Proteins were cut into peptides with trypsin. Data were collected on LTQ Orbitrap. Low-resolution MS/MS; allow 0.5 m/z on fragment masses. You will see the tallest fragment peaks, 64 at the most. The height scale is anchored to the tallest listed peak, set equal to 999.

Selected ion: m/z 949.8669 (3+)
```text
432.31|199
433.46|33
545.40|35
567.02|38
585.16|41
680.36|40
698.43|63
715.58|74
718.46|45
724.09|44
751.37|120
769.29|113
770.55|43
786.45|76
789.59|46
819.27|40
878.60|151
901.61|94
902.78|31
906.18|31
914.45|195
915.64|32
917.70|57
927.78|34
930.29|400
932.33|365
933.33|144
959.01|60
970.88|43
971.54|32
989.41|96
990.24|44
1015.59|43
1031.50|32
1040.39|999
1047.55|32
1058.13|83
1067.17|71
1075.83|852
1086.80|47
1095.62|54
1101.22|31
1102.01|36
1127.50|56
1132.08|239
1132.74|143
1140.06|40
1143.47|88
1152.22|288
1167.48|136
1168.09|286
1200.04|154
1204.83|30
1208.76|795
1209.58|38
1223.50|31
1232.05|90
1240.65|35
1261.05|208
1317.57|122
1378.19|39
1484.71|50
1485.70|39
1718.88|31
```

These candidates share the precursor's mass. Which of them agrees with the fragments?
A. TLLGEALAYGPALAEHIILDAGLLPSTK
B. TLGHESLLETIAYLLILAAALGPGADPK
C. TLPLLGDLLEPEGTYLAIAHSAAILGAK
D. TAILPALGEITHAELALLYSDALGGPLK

Answer A: TLLGEALAYGPALAEHIILDAGLLPSTK. Totals of matched b and y ions: 30 for A, 4 for B, 2 for C and 7 for D.

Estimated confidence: very strong, 99%
Assignments: 432.31 y(4); 433.46 y(4) 13C; 545.40 y(5); 585.16 b(6); 680.36 b(7)-H2O; 751.37 b(8)-H2O; 769.29 b(8); 786.45 y(8); 789.59 y(15)^2+; 878.60 y(26)^3+; 901.61 y(9); 902.78 y(9) 13C; 914.45 b(9)-H2O; 915.64 b(9)-H2O 13C; 917.70 b(18)^2+; 930.29 y(18)^2+; 932.33 b(9); 933.33 b(9) 13C; 971.54 b(10)-H2O; 989.41 b(10); 990.24 b(10) 13C; 1040.39 y(20)^2+; 1058.13 b(21)-H2O^2+; 1075.83 y(21)^2+; 1095.62 b(22)^2+; 1127.50 y(11); 1132.08 y(22)^2+; 1143.47 b(23)-H2O^2+ or b(23)-NH3^2+; 1152.22 b(23)^2+; 1168.09 y(23)^2+; 1200.04 b(24)-H2O^2+ or b(24)-NH3^2+; 1208.76 b(24)^2+; 1232.05 y(24)^2+; 1240.65 y(12); 1261.05 y(25)^2+; 1317.57 y(26)^2+